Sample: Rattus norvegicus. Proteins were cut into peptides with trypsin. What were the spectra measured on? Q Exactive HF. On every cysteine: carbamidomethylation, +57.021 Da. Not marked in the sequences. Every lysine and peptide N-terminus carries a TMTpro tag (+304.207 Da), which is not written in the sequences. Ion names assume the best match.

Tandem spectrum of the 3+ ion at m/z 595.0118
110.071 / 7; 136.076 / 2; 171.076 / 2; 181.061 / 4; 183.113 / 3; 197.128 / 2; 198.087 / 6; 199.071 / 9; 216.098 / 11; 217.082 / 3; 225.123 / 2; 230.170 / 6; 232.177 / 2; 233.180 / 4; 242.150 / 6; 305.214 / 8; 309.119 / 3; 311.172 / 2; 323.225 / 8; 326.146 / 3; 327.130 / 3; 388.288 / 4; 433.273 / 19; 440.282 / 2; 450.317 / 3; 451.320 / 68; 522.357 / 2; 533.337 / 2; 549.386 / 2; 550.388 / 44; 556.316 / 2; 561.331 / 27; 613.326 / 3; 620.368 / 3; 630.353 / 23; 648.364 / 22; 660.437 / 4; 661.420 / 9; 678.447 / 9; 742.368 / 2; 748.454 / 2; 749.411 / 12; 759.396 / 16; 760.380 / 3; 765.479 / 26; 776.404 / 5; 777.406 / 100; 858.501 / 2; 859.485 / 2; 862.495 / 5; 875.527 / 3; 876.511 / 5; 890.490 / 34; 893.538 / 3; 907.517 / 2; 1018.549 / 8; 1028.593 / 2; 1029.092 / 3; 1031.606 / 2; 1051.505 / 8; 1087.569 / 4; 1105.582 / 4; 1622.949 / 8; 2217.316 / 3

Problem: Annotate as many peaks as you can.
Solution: {"y1 +K": 451.32, "y2 +V": 550.39, "y3 +Q": 678.45, "y4 +S": 765.48, "y5 +Q": 893.54, "b1 +Q": 433.27, "b2 +Q": 561.33, "b3 +S": 648.36, "b4 +E": 777.41, "b5 +L": 890.49, "b6 +Q": 1018.55, "b7 +S": 1105.58, "y3-H2O": 660.44, "y3-NH3": 661.42, "y4-NH3": 748.45, "y5-H2O": 875.53, "y5-NH3": 876.51, "b3-H2O": 630.35, "b4-H2O": 759.40, "b4-NH3": 760.38, "b7-H2O": 1087.57, "a2": 533.34, "a3": 620.37, "a4": 749.41, "a5": 862.50, "internal QS-H2O": 198.09, "internal SE-H2O": 199.07, "internal QS": 216.10, "internal SE": 217.08, "internal LQ": 242.15, "whole tag": 305.21}

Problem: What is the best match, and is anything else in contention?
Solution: QQSELQSQVK
Match confidence: confident
Also possible: none

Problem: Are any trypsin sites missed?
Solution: Count: 0.

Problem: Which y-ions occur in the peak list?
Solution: y1, y2, y3, y4 and y5.

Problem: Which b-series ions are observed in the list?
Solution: b1, b2, b3, b4, b5, b6 and b7.